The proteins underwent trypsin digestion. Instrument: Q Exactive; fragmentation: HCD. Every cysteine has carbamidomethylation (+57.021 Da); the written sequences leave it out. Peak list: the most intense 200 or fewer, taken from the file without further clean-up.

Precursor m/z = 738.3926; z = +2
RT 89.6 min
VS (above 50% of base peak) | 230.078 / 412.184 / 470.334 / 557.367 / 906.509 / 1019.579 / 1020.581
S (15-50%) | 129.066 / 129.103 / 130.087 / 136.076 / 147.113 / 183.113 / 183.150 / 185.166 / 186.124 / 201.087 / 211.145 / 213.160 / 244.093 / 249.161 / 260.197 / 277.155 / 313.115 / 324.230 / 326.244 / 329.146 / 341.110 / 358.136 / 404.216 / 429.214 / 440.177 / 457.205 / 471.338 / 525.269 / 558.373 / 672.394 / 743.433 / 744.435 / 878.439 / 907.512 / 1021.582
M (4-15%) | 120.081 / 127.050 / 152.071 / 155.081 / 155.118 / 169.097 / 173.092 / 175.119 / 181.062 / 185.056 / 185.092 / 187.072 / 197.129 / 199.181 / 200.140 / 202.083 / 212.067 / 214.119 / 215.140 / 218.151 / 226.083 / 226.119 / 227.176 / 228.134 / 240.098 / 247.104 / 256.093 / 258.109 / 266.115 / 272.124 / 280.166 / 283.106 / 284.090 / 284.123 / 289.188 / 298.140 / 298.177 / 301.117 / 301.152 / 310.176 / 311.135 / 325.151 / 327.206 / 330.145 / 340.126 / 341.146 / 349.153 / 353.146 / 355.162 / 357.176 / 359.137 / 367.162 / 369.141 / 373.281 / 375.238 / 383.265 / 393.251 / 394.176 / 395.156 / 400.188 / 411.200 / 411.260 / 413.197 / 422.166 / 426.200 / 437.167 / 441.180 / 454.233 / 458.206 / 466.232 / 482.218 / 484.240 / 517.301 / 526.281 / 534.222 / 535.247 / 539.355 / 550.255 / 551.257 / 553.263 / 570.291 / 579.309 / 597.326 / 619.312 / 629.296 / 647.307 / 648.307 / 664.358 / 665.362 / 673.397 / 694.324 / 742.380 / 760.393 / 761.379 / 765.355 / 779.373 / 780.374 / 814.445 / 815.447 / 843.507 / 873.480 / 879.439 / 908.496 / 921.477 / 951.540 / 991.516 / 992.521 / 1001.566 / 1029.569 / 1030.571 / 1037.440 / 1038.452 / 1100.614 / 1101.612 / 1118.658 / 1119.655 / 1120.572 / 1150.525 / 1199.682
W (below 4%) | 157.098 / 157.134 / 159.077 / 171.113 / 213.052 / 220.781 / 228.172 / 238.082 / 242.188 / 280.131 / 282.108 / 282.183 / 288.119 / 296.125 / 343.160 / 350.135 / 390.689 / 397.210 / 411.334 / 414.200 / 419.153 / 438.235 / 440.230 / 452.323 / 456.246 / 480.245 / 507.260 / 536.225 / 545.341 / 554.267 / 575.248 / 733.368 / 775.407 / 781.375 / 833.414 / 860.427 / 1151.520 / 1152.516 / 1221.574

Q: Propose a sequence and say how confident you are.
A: GADNVLYADSPLLK, 99%

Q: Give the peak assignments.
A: 129.066 b(2)+ | 129.103 y(1)-H2O+ | 130.087 y(1)-NH3+ | 136.076 immonium Y | 147.113 y(1)+ | 157.098 internal-SP-CO | 159.077 internal-AD-CO | 183.150 internal-PL-CO | 185.092 internal-SP | 185.166 internal-VL-CO | 186.124 internal-NV-CO | 187.072 internal-AD | 199.181 internal-LL-CO | 202.083 internal-DN-CO | 211.145 internal-PL | 213.160 internal-VL | 214.119 internal-NV | 226.083 b(3)-H2O+ | 227.176 internal-LL | 230.078 internal-DN | 242.188 y(2)-H2O+ | 244.093 b(3)+ | 249.161 internal-LY-CO | 260.197 y(2)+ | 277.155 internal-LY | 280.166 internal-SPL-H2O | 298.177 internal-SPL | 301.117 internal-ADN | 324.230 internal-PLL | 327.206 internal-NVL | 329.146 internal-DNV | 340.126 b(4)-H2O+ | 341.110 b(4)-NH3+ | 350.135 internal-YAD | 358.136 b(4)+ | 359.137 b(4)+ iso1 | 373.281 y(3)+ | 411.260 internal-SPLL | 437.167 internal-YADS | 440.177 b(5)-NH3+ | 441.180 b(5)-NH3+ iso1 | 452.323 y(4)-H2O+ | 457.205 b(5)+ | 458.206 b(5)+ iso1 | 470.334 y(4)+ | 471.338 y(4)+ iso1 | 539.355 y(5)-H2O+ | 553.263 b(6)-NH3+ | 554.267 b(6)-NH3+ iso1 | 557.367 y(5)+ | 558.373 y(5)+ iso1 | 570.291 b(6)+ | 672.394 y(6)+ | 673.397 y(6)+ iso1 | 743.433 y(7)+ | 744.435 y(7)+ iso1 | 1001.566 y(9)-H2O+ | 1019.579 y(9)+ | 1020.581 y(9)+ iso1 | 1021.582 y(9)+ iso2 | 1118.658 y(10)+ | 1119.655 y(10)+ iso1

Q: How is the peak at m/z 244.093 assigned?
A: m/z 244.093, ion b(3)+, the first 3 residues (GAD), charge 1+.